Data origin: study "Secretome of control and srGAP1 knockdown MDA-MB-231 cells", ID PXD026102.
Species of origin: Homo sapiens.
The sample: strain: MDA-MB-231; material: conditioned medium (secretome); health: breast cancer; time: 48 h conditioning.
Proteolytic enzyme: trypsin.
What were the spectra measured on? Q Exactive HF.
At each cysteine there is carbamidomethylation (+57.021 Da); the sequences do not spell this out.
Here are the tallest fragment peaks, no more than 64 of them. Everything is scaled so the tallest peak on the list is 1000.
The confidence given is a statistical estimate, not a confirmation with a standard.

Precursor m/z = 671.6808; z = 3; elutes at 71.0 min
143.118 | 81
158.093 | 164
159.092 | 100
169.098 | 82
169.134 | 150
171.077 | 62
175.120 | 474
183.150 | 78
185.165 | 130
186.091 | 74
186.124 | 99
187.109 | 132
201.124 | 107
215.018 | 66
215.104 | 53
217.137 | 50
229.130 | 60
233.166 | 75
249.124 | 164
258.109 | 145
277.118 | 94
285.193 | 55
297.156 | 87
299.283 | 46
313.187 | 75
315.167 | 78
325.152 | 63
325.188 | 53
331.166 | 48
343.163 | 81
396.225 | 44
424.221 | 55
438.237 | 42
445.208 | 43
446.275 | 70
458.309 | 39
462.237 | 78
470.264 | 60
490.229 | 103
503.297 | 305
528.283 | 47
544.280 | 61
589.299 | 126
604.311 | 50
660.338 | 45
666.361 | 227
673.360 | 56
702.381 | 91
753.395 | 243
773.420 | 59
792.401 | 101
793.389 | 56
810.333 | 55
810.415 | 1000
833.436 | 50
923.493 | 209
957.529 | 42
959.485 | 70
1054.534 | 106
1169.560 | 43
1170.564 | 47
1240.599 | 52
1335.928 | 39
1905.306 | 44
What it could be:
* FEGGVVIAADMLGSYGSLAR 99%
Chemical formula: C89H141N23O28S
Theoretical neutral mass: 2012.0037 Da
Error: +8.4 ppm
Intensity explained: 64%
Backbone bonds with an ion: 14 of 19
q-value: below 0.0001
Neutral mass: 2012.021 Da
Residues the ladder does not order: F1-E2, G3-V5, S17-A19
Fragment annotation: y8 = 810.415, y1 = 175.120, y5 = 503.297, y7 = 753.395, y6 = 666.361, y9 = 923.493, a2 = 249.124, y1-NH3 = 158.093, internal-AAD = 258.109, b6 = 589.299, internal-SL = 201.124, y10 = 1054.534, b5 = 490.229, y8-H2O = 792.401, b2 = 277.118, b7 = 702.381, internal-EGGV = 343.163, a5 = 462.237, internal-GGVV = 313.187, b10 = 959.485, y4 = 446.275, y2-NH3 = 229.130, b8 = 773.420, y8-NH3 = 793.389, y12 = 1240.599, y11 M+1 = 1170.564, y11 = 1169.560